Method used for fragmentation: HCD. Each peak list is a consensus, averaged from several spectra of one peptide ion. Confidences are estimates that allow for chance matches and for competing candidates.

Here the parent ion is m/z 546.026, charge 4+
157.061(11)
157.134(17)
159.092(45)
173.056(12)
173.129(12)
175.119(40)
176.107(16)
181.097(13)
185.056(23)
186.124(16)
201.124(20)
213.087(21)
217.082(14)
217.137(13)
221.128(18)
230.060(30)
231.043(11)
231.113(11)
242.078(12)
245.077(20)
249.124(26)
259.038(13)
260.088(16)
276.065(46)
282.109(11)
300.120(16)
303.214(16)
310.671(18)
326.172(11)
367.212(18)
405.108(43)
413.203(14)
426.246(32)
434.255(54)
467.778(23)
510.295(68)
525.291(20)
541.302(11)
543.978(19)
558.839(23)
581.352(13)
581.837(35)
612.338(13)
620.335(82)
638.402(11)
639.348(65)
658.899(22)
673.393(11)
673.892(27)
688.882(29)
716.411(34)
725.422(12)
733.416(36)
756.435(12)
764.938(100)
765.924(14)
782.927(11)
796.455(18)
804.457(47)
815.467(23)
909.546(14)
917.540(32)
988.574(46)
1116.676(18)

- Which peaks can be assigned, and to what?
  175.119 [y1 +R], 303.214 [y2 +K], 434.255 [y3 +M], 620.335 [y4 +W], 310.671 [y4++], 733.416 [y5 +L], 367.212 [y5++], 804.457 [y6 +A], 917.540 [y7 +L], 988.574 [y8 +A], 1116.676 [y9 +K], 558.839 [y9++], 658.899 [y11++ +SL], 716.411 [y12++ +D], 764.938 [y13++ +P], 510.295 [y13+++], 815.467 [y14++ +T], 543.978 [y14+++], 276.065 [b2 +C[Carbamidomethyl]D], 405.108 [b3 +E], 173.129 [int SL-CO], 201.124 [int SL], 213.087 [int PD], 217.082 [int DE-CO], 221.128 [int FT-CO], 231.113 [int FT-H2O], 245.077 [int DE], 249.124 [int FT], 282.109 [int PDS-H2O], 300.120 [int PDS], 413.203 [int PDSL], 541.302 [int PDSLK], 612.338 [int PDSLKA], 159.092 [Imm-W]

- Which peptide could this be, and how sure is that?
  1. C[Carbamidomethyl]DEFTPDSLKALALWMKR (prob. 0.99)

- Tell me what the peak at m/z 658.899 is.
  Assignment for m/z 658.899: y11++, i.e. the last 11 residues (SLKALALWMKR), charge 2+.

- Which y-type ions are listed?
  y1, y2, y3, y4, y5, y6, y7, y8, y9, y11, y12, y13 and y14.

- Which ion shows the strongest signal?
  The peak at m/z 764.938 is the ion y13++, which here means the last 13 residues (PDSLKALALWMKR), charge 2+.

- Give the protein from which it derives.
  Uncharacterized Nudix hydrolase YfcD (yfcD, P65556), residues 150 to 167.